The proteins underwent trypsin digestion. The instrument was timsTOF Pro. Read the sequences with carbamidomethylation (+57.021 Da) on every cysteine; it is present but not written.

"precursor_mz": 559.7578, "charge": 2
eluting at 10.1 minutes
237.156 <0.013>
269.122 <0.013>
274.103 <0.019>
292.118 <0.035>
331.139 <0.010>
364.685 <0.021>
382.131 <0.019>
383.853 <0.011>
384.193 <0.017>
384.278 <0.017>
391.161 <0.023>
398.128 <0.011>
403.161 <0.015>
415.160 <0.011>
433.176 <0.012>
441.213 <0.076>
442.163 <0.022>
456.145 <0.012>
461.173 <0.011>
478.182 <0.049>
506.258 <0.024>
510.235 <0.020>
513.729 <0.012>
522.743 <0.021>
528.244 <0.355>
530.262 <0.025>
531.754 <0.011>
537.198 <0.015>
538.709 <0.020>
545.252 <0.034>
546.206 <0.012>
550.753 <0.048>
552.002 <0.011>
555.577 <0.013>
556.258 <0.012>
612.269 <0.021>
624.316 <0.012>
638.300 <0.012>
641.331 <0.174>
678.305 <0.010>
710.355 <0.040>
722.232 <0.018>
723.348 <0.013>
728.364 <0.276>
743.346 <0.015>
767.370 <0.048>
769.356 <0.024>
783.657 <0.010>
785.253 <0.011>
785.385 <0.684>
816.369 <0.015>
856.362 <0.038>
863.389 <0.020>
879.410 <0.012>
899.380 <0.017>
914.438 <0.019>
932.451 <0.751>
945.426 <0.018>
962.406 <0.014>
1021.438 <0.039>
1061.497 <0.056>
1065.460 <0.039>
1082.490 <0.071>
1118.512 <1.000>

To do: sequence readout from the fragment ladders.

The neutral mass calculated from the precursor m/z 559.7578 and charge 2+ is 1117.501 Da.

Here is the y series, read from the C-terminus and starting from water plus a proton (19.018):
y 441.213: +422.195 = unidentified residues
y 528.244: +87.031 = S
y 641.331: +113.087 = L/I
y 728.364: +87.033 = S
y 785.385: +57.021 = G
y 932.451: +147.066 = F
y 1061.497: +129.046 = E
What remains between the final y ion and the whole peptide (MH+)? 57.01 = G

Starting from a proton (1.007), the b series reads from the N-terminus:
b 391.161: +390.154 = unidentified residues
b 678.305: +287.144 = a gap (could be M + R, or T + W, in either order)
Mass difference, last b ion to MH+ minus H2O: 422.19 = unidentified residues

Combined: GEFGSLS<422.195>. These steps give only the mass of each gap. L stands for leucine or isoleucine, which have the same mass.

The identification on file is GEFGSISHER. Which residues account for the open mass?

The gap of 422.195 is HER, calculated 422.203.
Total: 1117.515 Da calculated, 1117.501 Da from the precursor.

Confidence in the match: almost certain
Peak labels:
m/z 441.21: y3+
m/z 528.24: y4+
m/z 641.33: y5+
m/z 728.36: y6+
m/z 364.69: y6++
m/z 785.39: y7+
m/z 932.45: y8+
m/z 1061.50: y9+
m/z 391.16: b4+
m/z 678.31: b7+
m/z 510.24: y4-H2O+
m/z 710.36: y6-H2O+
m/z 767.37: y7-H2O+
m/z 384.19: y7-H2O++
m/z 914.44: y8-H2O+
m/z 550.75: prec-H2O++
m/z 1118.51: prec+